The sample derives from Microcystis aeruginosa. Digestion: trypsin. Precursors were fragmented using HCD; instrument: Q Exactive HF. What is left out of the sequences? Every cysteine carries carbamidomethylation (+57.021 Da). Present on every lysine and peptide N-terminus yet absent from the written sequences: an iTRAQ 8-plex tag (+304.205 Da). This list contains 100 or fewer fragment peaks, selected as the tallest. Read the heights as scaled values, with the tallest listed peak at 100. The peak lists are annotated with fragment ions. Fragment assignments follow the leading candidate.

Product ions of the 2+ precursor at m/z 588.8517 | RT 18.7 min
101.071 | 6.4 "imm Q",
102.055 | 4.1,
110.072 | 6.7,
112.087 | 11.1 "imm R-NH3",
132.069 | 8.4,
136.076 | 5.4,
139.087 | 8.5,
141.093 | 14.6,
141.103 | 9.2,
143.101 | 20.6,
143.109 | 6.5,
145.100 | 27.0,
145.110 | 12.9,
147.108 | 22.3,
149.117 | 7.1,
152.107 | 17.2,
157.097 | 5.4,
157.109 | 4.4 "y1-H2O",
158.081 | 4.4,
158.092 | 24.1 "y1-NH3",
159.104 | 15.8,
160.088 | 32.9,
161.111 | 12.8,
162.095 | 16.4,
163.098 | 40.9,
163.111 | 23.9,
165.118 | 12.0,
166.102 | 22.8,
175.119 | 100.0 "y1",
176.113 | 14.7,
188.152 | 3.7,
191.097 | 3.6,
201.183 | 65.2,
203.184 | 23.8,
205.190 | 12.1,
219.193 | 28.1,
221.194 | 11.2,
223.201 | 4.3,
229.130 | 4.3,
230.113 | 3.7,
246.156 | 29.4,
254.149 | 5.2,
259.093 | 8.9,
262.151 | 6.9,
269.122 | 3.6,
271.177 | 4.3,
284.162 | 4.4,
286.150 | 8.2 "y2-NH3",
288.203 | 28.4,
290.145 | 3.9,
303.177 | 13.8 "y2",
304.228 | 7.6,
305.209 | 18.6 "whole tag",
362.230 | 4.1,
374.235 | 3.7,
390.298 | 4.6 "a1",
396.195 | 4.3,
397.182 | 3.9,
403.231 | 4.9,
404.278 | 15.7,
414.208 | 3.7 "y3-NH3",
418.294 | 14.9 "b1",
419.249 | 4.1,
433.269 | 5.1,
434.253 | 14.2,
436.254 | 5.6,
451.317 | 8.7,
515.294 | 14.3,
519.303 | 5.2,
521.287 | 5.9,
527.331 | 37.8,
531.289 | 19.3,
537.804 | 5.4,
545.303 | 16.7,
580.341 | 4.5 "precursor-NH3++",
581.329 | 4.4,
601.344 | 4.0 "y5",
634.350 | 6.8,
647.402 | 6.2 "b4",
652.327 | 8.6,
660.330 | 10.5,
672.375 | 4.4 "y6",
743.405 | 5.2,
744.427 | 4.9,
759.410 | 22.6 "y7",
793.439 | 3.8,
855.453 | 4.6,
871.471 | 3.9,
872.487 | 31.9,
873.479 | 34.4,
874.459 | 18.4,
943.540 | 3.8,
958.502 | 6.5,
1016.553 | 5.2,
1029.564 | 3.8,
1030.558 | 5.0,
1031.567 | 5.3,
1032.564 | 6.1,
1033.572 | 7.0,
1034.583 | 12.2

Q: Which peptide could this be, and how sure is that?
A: {"ISAAVQQR": "near certain"}